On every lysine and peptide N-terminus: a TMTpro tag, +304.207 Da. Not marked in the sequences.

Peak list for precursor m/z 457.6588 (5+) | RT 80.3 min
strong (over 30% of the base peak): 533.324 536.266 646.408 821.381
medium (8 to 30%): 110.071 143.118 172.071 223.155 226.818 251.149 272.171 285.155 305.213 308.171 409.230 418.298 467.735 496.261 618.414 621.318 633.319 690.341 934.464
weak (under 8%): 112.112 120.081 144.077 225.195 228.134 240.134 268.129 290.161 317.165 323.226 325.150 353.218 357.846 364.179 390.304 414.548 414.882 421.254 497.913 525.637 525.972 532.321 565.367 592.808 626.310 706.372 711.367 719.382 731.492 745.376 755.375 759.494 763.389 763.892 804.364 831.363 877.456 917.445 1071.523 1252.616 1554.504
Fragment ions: [(272.171, "y2"), (409.230, "y3"), (496.261, "y4"), (633.319, "y5"), (317.165, "y5(2+)"), (690.341, "y6"), (821.381, "y7"), (934.464, "y8"), (467.735, "y8(2+)"), (1071.523, "y9"), (536.266, "y9(2+)"), (357.846, "y9(3+)"), (592.808, "y10(2+)"), (621.318, "y11(2+)"), (414.548, "y11(3+)"), (706.372, "y13(2+)"), (763.389, "y14(2+)"), (418.298, "b1"), (533.324, "b2"), (646.408, "b3"), (759.494, "b4"), (917.445, "y8-17"), (390.304, "a1"), (618.414, "a3"), (731.492, "a4"), (144.077, "int NG-28"), (172.071, "int NG"), (223.155, "int IH-28"), (228.134, "int IN"), (251.149, "int IH"), (285.155, "int ING"), (308.171, "int GIH"), (421.254, "int IGIH"), (110.071, "imm H"), (305.213, "whole tag"), (414.882, "y11(3+) M+1")]
Putative peptide: LDLINGIGIHLMGHSHPR (99%)
Modifications: only the fixed ones | Molecular formula: C95[13C]7H167N29[15N]2O26S | Monoisotopic mass: 2283.2595 Da | Matched intensity: 82% | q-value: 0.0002 | Source protein: Acetylornithine/succinyldiaminopimelate aminotransferase (argD, Q6MRF9)

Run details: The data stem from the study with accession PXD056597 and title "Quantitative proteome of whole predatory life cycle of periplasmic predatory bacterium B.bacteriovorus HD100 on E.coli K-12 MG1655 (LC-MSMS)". Sample organism: Bdellovibrio bacteriovorus HD100. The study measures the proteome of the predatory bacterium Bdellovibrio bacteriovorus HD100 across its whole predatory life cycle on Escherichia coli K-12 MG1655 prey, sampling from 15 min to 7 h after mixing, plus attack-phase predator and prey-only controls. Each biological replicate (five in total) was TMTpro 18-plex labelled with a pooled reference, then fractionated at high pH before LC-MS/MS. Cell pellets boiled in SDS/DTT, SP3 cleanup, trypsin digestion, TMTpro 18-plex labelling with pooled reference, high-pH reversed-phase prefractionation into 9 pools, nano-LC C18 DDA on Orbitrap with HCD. Sample conditions: strain: HD100 and K-12 MG1655; material: cell pellet; genotype: wild type; medium: Ca/HEPES buffer. Enzyme used for proteolysis: trypsin. What were the spectra measured on? Orbitrap Fusion Lumos.